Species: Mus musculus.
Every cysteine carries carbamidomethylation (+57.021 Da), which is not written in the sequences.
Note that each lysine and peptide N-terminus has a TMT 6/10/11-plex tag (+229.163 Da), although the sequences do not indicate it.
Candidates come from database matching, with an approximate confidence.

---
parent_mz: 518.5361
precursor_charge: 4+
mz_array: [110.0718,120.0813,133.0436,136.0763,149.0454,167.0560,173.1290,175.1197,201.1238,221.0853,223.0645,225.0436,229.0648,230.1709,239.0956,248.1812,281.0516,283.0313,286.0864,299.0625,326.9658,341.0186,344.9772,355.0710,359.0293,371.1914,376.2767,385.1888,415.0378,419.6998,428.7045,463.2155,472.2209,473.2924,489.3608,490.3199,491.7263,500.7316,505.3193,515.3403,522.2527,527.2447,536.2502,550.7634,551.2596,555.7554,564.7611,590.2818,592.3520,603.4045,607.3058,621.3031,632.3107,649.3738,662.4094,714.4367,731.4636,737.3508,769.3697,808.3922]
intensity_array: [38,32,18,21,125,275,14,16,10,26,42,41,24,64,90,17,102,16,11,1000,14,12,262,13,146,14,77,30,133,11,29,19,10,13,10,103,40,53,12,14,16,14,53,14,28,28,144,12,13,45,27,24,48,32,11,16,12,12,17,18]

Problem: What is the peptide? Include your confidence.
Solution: EASN[Deamidated]HSSGAGLVQINK
Match probability: 0.99
Other candidates: none

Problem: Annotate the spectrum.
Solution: {"imm H": 110.07, "cleaved tag": 230.17, "y1": 376.28, "b5^2+": 385.19, "b6-H2O^2+": 419.70, "b6^2+": 428.70, "b7-H2O^2+": 463.22, "b7^2+": 472.22, "y2-NH3": 473.29, "y2": 490.32, "b8-H2O^2+": 491.73, "b8^2+": 500.73, "b9-H2O^2+": 527.24, "b9^2+": 536.25, "b10-H2O^2+": 555.76, "b10^2+": 564.76, "y3": 603.40, "b11^2+": 621.30, "b4": 632.31, "y4-NH3": 714.44, "y4": 731.46, "b5": 769.37}

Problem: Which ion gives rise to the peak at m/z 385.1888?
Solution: Assignment for m/z 385.1888: b5^2+, i.e. the first 5 residues (EASNH), charge 2+.

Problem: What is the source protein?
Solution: Cation-dependent mannose-6-phosphate receptor (M6pr, P24668), residues 81 to 96.

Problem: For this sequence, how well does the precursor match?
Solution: The calculated m/z comes out at 518.5351, for an error of +2.0 ppm.

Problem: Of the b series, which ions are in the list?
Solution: b4, b5, b6, b7, b8, b9, b10 and b11.